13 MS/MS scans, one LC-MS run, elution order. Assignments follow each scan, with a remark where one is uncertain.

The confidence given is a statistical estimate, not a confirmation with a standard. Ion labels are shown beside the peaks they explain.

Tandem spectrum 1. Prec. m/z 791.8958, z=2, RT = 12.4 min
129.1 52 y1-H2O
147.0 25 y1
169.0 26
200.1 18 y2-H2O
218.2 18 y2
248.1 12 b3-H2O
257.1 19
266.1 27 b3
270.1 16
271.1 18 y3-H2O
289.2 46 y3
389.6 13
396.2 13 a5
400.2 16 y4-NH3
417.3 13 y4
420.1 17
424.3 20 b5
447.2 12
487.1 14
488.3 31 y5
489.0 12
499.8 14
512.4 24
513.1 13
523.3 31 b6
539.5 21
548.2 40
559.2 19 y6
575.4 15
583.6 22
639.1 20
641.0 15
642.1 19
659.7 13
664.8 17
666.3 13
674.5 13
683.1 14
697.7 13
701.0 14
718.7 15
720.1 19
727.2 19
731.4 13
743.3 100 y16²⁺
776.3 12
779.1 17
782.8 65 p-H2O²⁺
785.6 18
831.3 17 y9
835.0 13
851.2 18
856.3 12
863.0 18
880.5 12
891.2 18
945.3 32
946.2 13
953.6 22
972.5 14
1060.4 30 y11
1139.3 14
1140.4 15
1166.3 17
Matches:
1) PPASAVNN[+0.9840]SNAAAQAAK	weak, 50%
2) PPASAVN[+0.9840]NSNAAAQAAK	weak, 45%

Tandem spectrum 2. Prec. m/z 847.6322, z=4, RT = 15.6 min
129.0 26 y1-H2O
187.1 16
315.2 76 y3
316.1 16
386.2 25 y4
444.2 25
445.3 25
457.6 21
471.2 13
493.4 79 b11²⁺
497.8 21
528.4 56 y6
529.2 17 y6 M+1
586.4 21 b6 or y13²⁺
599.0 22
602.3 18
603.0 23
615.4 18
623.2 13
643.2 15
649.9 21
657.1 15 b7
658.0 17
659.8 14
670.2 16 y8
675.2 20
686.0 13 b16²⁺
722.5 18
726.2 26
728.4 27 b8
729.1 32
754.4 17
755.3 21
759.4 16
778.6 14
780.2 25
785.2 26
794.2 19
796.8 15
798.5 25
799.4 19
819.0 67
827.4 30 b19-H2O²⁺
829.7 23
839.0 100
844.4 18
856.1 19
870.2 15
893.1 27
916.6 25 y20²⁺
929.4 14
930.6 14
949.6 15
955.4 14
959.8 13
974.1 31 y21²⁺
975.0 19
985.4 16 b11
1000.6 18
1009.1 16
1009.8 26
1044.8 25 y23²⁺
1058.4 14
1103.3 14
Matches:
1) AAAEDKAAAADAAGDAADN[+0.9840]GTSKDGEDAADAAAAAPAK	moderate, 75%
2) something unlisted	very weak, 25%

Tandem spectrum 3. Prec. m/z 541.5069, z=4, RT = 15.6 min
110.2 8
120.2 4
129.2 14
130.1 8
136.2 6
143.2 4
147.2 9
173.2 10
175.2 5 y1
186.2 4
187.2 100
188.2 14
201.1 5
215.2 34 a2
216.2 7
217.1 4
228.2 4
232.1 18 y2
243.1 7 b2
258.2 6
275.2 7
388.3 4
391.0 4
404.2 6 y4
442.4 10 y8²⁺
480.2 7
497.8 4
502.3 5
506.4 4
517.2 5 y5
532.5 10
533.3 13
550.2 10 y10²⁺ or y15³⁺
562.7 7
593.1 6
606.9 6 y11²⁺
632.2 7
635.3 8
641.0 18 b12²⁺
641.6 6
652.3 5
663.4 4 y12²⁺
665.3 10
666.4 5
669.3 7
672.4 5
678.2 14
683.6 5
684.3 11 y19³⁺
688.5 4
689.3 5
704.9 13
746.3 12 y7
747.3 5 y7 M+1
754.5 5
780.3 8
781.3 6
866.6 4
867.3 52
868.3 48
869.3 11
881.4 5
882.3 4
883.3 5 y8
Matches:
1) IEGTDHNAIISEHNDLGN[+0.9840]GR	very strong, 98%
PTMs: deamidation on N18; Intensity explained: 23%; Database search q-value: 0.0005

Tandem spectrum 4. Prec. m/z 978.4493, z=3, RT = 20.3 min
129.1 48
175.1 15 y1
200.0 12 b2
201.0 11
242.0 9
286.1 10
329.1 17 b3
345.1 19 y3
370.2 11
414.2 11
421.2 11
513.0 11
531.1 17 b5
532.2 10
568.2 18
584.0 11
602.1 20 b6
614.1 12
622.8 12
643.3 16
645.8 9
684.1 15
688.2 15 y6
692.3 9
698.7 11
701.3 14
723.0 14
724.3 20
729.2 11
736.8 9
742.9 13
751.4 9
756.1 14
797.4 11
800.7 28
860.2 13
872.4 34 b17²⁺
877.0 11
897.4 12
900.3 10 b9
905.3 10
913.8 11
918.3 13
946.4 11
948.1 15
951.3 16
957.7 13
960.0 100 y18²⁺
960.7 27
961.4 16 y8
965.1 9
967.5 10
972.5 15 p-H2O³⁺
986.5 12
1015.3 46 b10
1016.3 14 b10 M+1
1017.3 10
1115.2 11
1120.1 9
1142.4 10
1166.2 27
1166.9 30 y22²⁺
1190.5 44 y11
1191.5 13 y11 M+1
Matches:
1) AKESDAPNSDPKDSGEN[+0.9840]GATSWTLEGLR	strong, 85%
2) something unlisted	very weak, 15%
PTMs: deamidation on N17; Intensity explained: 41%; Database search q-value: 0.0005

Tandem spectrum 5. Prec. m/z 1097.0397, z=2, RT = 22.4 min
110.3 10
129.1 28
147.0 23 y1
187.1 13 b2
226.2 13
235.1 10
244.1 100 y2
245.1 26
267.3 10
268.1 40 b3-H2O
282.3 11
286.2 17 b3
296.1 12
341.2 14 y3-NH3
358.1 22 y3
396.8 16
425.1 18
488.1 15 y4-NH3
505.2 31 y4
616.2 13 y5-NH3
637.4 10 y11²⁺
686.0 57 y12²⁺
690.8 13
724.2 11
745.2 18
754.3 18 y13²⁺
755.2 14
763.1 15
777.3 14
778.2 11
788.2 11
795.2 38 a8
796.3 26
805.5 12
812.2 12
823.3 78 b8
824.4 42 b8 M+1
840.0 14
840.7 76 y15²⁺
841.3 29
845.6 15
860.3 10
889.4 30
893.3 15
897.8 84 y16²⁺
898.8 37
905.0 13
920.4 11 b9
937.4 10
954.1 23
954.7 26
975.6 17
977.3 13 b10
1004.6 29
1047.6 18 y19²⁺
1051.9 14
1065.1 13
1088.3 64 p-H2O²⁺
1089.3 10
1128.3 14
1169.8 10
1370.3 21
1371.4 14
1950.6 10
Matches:
1) VSVLN[+0.9840]GDHPGPVQC[+57.0215]VQFNPK	strong, 95%
PTMs: deamidation on N5 and carbamidomethylation on C14; Intensity explained: 54%; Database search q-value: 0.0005

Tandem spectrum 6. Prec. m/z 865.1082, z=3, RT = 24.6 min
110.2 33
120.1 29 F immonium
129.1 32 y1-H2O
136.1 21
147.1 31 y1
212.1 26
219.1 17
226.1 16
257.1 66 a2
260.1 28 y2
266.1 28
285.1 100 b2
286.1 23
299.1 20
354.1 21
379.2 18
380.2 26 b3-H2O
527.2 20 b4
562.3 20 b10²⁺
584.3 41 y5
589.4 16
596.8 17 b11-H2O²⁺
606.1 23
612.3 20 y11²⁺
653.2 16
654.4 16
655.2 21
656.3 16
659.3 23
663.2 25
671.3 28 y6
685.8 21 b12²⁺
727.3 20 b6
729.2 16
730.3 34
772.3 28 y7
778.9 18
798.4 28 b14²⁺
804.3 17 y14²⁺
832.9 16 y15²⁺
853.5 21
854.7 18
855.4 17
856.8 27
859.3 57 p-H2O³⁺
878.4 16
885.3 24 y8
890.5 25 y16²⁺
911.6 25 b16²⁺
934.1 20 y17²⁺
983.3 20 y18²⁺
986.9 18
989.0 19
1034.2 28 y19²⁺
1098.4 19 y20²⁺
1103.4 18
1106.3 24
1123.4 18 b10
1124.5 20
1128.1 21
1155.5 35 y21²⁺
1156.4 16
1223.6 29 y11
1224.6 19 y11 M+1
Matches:
1) HFIETVSN[+0.9840]GHSC[+57.0215]PQLLTSPNLIK	very strong, 98%
PTMs: deamidation on N8 and carbamidomethylation on C12; Intensity explained: 57%; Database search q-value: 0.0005

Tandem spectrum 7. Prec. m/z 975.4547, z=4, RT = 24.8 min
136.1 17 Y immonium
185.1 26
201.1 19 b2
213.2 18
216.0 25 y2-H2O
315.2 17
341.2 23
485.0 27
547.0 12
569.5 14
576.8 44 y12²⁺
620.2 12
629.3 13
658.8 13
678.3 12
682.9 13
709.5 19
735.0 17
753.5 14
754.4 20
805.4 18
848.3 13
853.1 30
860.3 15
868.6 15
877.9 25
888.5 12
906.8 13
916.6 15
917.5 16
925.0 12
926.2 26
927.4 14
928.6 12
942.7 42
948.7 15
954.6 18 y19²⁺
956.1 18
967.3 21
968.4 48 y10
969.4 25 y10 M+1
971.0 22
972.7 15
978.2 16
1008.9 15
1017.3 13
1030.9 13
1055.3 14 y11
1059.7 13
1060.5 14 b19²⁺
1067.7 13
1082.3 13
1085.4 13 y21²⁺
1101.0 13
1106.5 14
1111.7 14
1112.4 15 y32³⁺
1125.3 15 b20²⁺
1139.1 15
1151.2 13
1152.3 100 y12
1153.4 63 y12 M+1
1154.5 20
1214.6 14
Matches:
1) LSYSNMTSSPIPQ[+0.9840]GHQFDQEAITNVPSPSTSSTSSSK	very weak, 20%
2) LSYSNMTSSPIPQGHQFDQEAITN[+0.9840]VPSPSTSSTSSSK	very weak, 20%
3) LSYSNMTSSPIPQGHQ[+0.9840]FDQEAITNVPSPSTSSTSSSK	very weak, 15%
4) LSYSN[+0.9840]MTSSPIPQGHQFDQEAITNVPSPSTSSTSSSK	very weak, 15%
5) something unlisted	very weak, 30%

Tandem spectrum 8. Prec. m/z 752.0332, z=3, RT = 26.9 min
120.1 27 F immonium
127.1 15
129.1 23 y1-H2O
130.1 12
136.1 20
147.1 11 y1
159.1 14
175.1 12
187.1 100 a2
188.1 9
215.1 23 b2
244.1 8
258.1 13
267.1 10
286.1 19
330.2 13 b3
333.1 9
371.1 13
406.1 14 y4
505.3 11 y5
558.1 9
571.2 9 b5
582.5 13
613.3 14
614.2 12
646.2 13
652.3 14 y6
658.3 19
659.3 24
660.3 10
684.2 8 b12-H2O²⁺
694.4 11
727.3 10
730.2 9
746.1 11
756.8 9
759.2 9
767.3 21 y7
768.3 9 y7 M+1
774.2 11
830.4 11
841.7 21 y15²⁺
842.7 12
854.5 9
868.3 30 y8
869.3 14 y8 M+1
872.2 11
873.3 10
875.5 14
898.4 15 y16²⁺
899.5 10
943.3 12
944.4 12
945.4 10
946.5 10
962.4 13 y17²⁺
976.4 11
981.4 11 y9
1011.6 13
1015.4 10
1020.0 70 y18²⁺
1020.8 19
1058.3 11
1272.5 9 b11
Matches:
1) TLDQLERDDGELTDFVSTAK via the M+1 peak	very strong, 99%
PTMs: none; Intensity explained: 47%; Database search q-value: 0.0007

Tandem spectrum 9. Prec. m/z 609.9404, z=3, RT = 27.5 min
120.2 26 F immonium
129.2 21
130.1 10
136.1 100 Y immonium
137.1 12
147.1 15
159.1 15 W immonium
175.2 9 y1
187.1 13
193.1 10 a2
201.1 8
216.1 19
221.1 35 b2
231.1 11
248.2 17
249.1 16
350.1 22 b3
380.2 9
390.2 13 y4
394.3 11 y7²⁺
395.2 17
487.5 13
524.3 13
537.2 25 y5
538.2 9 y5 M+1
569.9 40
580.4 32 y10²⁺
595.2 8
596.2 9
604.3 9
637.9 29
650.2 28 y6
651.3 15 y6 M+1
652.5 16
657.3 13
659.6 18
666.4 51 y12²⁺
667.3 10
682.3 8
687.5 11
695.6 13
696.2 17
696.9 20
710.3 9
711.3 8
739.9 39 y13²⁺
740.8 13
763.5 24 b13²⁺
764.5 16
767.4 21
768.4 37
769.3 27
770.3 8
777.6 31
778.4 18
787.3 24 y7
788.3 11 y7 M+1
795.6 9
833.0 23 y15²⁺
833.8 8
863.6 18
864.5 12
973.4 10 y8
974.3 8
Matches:
1) YGEFGN[+0.9840]GEWHLFSGAR	strong, 95%
PTMs: deamidation on N6; Intensity explained: 45%; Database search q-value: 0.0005

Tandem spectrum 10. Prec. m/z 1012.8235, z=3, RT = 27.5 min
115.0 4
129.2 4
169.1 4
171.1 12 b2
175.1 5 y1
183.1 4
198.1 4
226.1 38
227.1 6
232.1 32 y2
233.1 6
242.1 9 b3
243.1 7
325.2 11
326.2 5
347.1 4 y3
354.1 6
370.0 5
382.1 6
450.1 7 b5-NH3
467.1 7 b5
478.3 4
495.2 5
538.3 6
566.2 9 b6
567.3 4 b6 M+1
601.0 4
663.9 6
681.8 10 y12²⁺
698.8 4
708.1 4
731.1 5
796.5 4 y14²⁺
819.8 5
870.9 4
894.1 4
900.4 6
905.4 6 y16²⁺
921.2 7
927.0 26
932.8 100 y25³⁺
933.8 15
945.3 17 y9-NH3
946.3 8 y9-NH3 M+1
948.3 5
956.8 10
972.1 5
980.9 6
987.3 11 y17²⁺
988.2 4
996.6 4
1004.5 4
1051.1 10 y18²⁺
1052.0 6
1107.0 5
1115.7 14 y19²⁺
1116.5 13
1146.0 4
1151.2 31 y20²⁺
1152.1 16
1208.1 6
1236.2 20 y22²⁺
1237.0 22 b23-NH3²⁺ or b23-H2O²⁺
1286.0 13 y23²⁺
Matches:
1) LGAPQVGLAEQYAFNDRDEISTNISN[+0.9840]GR	strong, 95%
PTMs: deamidation on N26; Intensity explained: 54%; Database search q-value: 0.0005

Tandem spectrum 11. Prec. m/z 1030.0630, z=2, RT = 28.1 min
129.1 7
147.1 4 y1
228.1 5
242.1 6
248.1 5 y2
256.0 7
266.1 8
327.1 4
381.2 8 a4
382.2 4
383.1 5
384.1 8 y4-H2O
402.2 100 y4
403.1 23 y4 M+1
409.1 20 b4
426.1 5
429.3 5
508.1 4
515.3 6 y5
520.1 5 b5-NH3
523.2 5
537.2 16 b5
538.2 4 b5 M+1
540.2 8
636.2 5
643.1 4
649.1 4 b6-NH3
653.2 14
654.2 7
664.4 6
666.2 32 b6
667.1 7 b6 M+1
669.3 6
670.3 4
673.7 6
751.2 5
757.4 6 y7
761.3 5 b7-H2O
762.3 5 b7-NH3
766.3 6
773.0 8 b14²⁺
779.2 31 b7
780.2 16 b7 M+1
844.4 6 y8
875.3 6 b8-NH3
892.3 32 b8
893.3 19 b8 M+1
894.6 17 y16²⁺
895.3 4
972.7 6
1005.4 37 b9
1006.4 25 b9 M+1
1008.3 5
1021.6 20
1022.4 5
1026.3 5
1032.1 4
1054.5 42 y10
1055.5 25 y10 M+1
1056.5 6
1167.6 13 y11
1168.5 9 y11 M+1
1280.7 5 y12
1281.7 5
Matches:
1) N[+0.9840]GVHQEIILPLSNQIPGTK	strong, 95%
PTMs: deamidation on N1; Intensity explained: 74%; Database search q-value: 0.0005

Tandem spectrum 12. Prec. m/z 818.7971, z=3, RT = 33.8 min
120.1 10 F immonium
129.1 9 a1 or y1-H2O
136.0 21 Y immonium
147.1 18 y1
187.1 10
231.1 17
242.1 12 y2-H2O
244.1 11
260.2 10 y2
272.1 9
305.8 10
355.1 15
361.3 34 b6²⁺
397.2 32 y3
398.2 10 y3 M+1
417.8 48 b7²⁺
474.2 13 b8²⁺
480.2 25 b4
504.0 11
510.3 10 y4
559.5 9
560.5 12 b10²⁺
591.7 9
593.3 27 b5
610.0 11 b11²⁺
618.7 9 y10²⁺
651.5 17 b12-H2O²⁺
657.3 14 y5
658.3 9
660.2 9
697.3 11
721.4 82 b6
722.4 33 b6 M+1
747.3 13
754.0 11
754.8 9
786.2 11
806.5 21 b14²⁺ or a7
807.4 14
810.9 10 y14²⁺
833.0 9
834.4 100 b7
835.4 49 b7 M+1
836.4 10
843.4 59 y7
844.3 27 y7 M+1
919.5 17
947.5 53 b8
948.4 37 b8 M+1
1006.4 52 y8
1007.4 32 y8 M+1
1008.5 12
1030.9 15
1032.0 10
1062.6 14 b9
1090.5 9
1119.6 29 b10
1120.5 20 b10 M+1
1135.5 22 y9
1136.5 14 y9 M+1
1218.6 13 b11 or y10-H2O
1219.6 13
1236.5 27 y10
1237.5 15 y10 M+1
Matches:
1) RPLILQLIN[+0.9840]GVTEYGEFLHIK	strong, 95%
PTMs: deamidation on N9; Intensity explained: 79%; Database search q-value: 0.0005

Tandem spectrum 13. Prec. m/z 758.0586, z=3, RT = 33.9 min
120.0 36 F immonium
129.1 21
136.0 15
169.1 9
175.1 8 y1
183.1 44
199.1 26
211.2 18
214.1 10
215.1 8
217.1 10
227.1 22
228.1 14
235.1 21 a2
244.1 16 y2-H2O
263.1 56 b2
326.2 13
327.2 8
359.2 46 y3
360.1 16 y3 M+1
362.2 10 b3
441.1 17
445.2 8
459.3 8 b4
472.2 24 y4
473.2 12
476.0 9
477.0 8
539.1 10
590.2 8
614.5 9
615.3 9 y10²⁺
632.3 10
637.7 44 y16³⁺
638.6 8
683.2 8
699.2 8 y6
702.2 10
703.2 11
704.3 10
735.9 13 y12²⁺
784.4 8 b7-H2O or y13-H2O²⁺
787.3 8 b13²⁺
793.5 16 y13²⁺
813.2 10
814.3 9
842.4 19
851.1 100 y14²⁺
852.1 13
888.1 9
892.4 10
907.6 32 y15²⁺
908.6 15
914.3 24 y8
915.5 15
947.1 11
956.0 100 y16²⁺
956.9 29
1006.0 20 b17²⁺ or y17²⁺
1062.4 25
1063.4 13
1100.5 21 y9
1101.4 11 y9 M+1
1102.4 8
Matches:
1) FDVPIN[+0.9840]DIEKWTNNLLPSR	moderate, 80%
2) FDVPINDIEKWTN[+0.9840]NLLPSR	very weak, 5%

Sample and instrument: The study covers Drosophila melanogaster and Homo sapiens. Sample conditions: strain: S2. Protease for the digest: trypsin. The mass spectrometer was Orbitrap Fusion. Expect fragment mass errors of up to 0.5 m/z.